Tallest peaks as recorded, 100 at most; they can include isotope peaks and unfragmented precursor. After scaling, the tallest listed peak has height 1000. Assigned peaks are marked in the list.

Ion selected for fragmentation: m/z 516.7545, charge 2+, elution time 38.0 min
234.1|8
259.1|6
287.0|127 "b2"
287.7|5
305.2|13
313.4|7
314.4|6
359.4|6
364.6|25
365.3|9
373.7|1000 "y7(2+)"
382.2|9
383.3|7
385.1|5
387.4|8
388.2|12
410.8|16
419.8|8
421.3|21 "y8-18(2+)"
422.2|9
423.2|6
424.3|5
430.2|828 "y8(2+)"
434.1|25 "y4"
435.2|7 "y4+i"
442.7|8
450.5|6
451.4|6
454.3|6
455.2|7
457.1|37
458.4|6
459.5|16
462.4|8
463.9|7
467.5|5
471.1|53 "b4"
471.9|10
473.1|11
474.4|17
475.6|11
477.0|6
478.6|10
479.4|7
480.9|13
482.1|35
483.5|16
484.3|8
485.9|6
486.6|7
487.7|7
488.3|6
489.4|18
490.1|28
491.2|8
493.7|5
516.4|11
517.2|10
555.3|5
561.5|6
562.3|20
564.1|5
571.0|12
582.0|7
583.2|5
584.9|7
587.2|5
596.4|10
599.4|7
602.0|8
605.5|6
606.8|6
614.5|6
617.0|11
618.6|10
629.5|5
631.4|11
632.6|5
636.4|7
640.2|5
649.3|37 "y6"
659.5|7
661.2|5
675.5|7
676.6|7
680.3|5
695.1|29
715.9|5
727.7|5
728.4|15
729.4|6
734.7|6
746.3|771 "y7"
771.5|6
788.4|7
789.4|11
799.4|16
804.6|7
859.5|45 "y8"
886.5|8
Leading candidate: (ac)-MLPSQEASK
Confidence: confident
Molecular formula: C43H73N11O16S
Theoretical neutral mass: 1031.4957 Da
Precursor mass error: -1.3 ppm
Intensity explained: 77%
Backbone bonds with an ion: 5 of 8
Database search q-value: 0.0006
Protein: LHFPL tetraspan subfamily member 4 protein (Lhfpl4, Q5U4E0)
Location: 1-9
Organism: Mus musculus

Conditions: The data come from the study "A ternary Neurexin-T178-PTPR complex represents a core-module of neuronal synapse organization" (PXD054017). Organisms in this study: Mus musculus and Rattus norvegicus. The proteins were cleaved with trypsin. Note that fragmentation was by CID. The fragment scans are low resolution (about ±0.5 m/z).